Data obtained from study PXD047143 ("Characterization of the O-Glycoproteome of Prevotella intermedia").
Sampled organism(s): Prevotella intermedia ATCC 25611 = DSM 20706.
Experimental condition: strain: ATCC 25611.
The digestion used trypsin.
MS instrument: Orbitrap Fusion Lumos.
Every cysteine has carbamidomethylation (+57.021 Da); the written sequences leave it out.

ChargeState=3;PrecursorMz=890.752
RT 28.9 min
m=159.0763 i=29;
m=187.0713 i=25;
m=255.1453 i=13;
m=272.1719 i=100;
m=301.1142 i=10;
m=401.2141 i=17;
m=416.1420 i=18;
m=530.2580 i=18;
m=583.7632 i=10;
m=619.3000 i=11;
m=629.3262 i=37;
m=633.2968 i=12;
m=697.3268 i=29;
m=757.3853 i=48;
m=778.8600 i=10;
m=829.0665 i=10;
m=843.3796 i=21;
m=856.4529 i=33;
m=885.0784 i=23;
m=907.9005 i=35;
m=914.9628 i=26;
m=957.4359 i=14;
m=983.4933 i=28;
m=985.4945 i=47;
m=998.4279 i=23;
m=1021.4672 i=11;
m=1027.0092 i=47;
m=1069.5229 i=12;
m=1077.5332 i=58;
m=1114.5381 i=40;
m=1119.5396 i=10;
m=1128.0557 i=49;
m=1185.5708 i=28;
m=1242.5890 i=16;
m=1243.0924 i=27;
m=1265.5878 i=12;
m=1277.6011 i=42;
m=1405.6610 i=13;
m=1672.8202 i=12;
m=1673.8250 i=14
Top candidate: DANDTTSHRPAVQYEEVQVEEPR [secure, 99%]
Calculated monoisotopic mass: 2669.2318 Da
Observed mass: 2669.234 Da
Interpreted peaks: a2 (159.0763), b2 (187.0713), y2-NH3 (255.1453), y2 (272.1719), b3 (301.1142), y3 (401.2141), b4 (416.1420), y4 (530.2580), b11²⁺ (583.7632), y5 (629.3262), b12²⁺ (633.2968), b13²⁺ (697.3268), y6 (757.3853), b14²⁺ (778.8600), b15²⁺ (843.3796), y7 (856.4529), precursor-NH3³⁺ (885.0784), b16²⁺ (907.9005), y15²⁺ (914.9628), b17²⁺ (957.4359), y16²⁺ (983.4933), y8 (985.4945), b9 (998.4279), b18²⁺ (1021.4672), y17²⁺ (1027.0092), y18²⁺ (1077.5332), y9 (1114.5381), y19-NH3²⁺ (1119.5396), y19²⁺ (1128.0557), y20²⁺ (1185.5708), y21²⁺ (1242.5890), y21²⁺ M+1 (1243.0924), b12 (1265.5878), y10 (1277.6011), y11 (1405.6610), y14 (1672.8202), y14 M+1 (1673.8250)